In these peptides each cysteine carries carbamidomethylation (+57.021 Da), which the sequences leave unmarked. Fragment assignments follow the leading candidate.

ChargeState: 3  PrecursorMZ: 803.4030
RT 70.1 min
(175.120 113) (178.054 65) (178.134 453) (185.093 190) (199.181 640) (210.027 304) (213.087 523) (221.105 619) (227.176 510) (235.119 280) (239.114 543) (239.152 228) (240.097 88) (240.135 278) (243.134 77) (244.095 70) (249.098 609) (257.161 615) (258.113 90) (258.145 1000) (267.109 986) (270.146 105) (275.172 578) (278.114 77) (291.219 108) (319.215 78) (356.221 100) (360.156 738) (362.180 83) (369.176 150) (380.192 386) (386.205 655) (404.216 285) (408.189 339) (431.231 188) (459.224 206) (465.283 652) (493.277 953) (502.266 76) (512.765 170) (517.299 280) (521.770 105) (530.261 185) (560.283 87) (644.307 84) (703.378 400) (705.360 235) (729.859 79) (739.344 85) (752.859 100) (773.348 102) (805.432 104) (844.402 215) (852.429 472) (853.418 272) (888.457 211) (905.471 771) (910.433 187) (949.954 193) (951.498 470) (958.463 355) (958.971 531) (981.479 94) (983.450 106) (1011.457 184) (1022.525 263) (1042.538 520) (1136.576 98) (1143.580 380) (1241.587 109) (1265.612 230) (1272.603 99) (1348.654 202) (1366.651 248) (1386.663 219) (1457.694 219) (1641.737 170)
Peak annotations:
275.172 y2 +QK
404.216 y3 +E
517.299 y4 +L
703.378 y5 +W
905.471 y7 +TT
1042.538 y8 +H
521.770 y8++
1143.580 y9 +T
1272.603 y10 +E
1386.663 y11 +N
1457.694 y12 +A
958.463 y16++
227.176 b2 +IL
356.221 b3 +E
493.277 b4 +H
705.360 b6 +PD
852.429 b7 +F
951.498 b8 +V
1022.525 b9 +A
1136.576 b10 +N
1265.612 b11 +E
1366.651 b12 +T
853.418 b15++ +HTT
257.161 y2-H2O
258.145 y2-NH3
386.205 y3-H2O
888.457 y7-NH3
512.765 y8-H2O++
949.954 y16-NH3++
560.283 b10-NH3++
1348.654 b12-H2O
844.402 b15-H2O++
199.181 a2
465.283 a4
185.093 internal PD-CO
213.087 internal PD
221.105 internal TH-H2O
235.119 internal HP
239.114 internal TH
243.134 internal LE
244.095 internal NE
249.098 internal EH-H2O
267.109 internal EH
360.156 internal PDF
362.180 internal LEH-H2O
380.192 internal LEH
459.224 internal PDFV
502.266 internal TTWL
530.261 internal TWLE
644.307 internal PDFVAN
958.971 y16++ isotope
Peptide candidates: {"ILEHPDFVANETHTTWLEQK": 0.99}
Calculated mass: 2407.1808 Da; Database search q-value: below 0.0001; Protein match: Acetyl-coA carboxylase (BN1205_071180, V4YZX5); Neutral mass: 2407.187 Da

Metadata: Material from Toxoplasma gondii RH was analysed. The study looks for proteins that interact with the Toxoplasma gondii guanylate cyclase (GC) complex using BioID proximity labeling. Tachyzoites expressing endogenously tagged GC-BirA-3HA and parental untagged tachyzoites were labeled with biotin, and biotinylated proteins were captured on streptavidin beads and identified by LC-MS/MS, with two biological replicates per line. Experimental condition: strain: RH; material: tachyzoites (purified from human foreskin fibroblasts); treatment: biotin 160 µM; time: 18 h; medium: D10 medium on human foreskin fibroblasts; extract: streptavidin pull-down of biotinylated proteins, on-bead trypsin digest. Protease: trypsin. Run on Q Exactive.